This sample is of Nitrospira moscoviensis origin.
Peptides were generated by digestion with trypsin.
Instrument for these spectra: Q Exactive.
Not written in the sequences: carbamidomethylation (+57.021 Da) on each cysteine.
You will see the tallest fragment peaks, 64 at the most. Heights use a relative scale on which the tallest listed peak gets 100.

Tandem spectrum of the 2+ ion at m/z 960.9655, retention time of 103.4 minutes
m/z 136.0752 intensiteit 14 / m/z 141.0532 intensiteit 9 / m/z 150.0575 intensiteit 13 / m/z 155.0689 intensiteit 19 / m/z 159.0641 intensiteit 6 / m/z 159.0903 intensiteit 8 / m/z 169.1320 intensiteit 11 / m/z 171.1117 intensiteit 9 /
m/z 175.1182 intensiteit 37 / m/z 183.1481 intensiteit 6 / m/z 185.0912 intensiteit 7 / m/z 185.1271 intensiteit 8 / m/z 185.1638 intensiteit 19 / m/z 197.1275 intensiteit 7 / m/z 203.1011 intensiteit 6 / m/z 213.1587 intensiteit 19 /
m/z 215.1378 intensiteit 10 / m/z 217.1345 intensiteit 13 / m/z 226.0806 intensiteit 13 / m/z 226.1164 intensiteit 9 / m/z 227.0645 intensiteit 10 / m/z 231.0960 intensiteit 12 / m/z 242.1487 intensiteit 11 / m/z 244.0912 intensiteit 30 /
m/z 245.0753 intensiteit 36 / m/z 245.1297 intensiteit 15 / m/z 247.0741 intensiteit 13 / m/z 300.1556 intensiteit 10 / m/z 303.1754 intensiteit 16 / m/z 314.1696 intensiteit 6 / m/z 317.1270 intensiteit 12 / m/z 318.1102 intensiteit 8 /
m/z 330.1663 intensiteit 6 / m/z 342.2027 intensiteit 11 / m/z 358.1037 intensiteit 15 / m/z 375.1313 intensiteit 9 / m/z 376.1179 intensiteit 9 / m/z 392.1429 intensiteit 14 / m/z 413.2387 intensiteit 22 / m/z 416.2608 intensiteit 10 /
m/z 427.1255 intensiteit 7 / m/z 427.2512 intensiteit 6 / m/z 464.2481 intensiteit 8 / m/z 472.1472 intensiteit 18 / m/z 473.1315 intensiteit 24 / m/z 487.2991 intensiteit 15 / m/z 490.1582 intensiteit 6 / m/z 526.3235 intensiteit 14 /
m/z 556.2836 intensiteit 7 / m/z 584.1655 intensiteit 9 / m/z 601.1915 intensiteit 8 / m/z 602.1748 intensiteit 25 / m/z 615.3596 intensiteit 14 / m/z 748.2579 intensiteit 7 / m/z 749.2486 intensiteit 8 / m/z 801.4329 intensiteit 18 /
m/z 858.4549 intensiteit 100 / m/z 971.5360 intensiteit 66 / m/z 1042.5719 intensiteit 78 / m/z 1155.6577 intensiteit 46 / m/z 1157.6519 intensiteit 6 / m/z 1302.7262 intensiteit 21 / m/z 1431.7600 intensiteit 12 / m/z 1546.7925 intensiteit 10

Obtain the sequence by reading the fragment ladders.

With m/z 960.9655 and charge 2+, the precursor has a neutral mass of 1919.916 Da.

Here is the y series, read from the C-terminus and starting from water plus a proton (19.018):
y1 175.1182: +156.1004 = R
y2 303.1754: +128.0572 = Q
y3 416.2608: +113.0854 = L/I
y4 487.2991: +71.0383 = A
y5 615.3596: +128.0605 = Q
y6 801.4329: +186.0733 = W
y7 858.4549: +57.0220 = G
y8 971.5360: +113.0811 = L/I
y9 1042.5719: +71.0359 = A
y10 1155.6577: +113.0858 = L/I
y11 1302.7262: +147.0685 = F
y12 1431.7600: +129.0338 = E
y13 1546.7925: +115.0325 = D
Remainder from the last y ion to MH+: 374.13 = an unread stretch

b fragments, read from the N-terminus, starting with one proton (1.007):
b2 244.0912: +243.0839 = tentatively D + Q, or E + N, or G + W, order unknown
b3 375.1313: +131.0401 = M
b4 490.1582: +115.0269 = D

These steps get as far as <gap 243.0839>MDEFLALGWQALQR, leaving the gaps open. Mass does not tell L from I, so L stands for either.

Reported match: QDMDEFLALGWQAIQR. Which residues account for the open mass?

243.0839: QD, 243.086 by calculation
Peptide mass: 1919.920 Da (calculated).

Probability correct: 99%
Peak assignments: 159.0903 imm W; 171.1117 int(LG); 175.1182 y_1; 185.1271 int(LA); 226.0806 b_2-H2O; 227.0645 b_2-NH3; 242.1487 int(IQ); 244.0912 b_2; 245.0753 int(DE); 247.0741 int(DM); 303.1754 y_2; 358.1037 b_3-NH3; 375.1313 b_3; 376.1179 int(MDE); 392.1429 int(DEF); 416.2608 y_3; 472.1472 b_4-H2O; 473.1315 b_4-NH3; 487.2991 y_4; 490.1582 b_4; 601.1915 b_5-H2O; 602.1748 b_5-NH3; 615.3596 y_5; 748.2579 b_6-H2O; 749.2486 b_6-NH3; 801.4329 y_6; 858.4549 y_7; 971.5360 y_8; 1042.5719 y_9; 1155.6577 y_10; 1302.7262 y_11; 1431.7600 y_12; 1546.7925 y_13